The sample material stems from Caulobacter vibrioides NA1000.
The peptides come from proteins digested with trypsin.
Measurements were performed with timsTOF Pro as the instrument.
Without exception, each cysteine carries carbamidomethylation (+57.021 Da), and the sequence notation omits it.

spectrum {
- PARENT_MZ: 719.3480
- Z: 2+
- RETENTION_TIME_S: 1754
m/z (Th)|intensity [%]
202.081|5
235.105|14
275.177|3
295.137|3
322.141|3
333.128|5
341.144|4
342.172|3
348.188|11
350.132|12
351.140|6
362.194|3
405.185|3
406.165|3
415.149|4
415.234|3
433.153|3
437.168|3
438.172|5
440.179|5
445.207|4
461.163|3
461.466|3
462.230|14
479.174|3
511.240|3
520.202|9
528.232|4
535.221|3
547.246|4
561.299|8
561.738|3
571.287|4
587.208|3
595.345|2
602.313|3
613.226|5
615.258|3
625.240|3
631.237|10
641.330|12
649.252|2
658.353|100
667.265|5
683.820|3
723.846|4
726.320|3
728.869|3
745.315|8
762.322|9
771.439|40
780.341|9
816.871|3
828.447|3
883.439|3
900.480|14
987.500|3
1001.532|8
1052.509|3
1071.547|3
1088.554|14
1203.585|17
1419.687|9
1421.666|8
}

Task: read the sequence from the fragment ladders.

The precursor's neutral mass is 1436.681 Da, given m/z 719.3480 and charge 2+.

From the C-terminus, the y series, with water plus one proton (19.018) as its origin:
y 348.188: +329.170 = a gap, not read here
y 462.230: +114.042 = N
y 561.299: +99.069 = V
y 658.353: +97.054 = P
y 771.439: +113.086 = L/I
y 900.480: +129.041 = E
y 1001.532: +101.052 = T
y 1088.554: +87.022 = S
y 1203.585: +115.031 = D
From the last y ion to the intact peptide (MH+): 234.10 = perhaps A + Y, or F + S, or H + P (order unknown)

b ladder, starting at 1.007 for a proton, read from the N-terminus:
b2 235.105: +234.098 = perhaps A + Y, or F + S, or H + P (order unknown)
b3 350.132: +115.027 = D
b4 437.168: +87.036 = S
b6 667.265: +230.097 = perhaps E + T, or M + V (order unknown)
b7 780.341: +113.076 = L/I

That gives <234.098>DSTELPVN<329.170>; these steps do not settle the rest. L stands for leucine or isoleucine, which have the same mass.

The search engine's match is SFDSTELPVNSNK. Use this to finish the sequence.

The gap of 234.098 is SF, calculated 234.100.
The gap of 329.170 is SNK, calculated 329.170.
Total: 1436.678 Da calculated, 1436.681 Da from the precursor.

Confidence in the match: 0.99
Ions assigned:
658.353	y6
771.439	y7
1203.585	y11
235.105	b2
900.480	y8
462.230	y4
1088.554	y10
350.132	b3
641.330	y6-17
348.188	y3
520.202	b5-18
762.322	b7-18
780.341	b7
561.299	y5
1001.532	y9
667.265	b6
202.081	int(NS)
445.207	y4-17
437.168	b4
322.141	a3
649.252	b6-18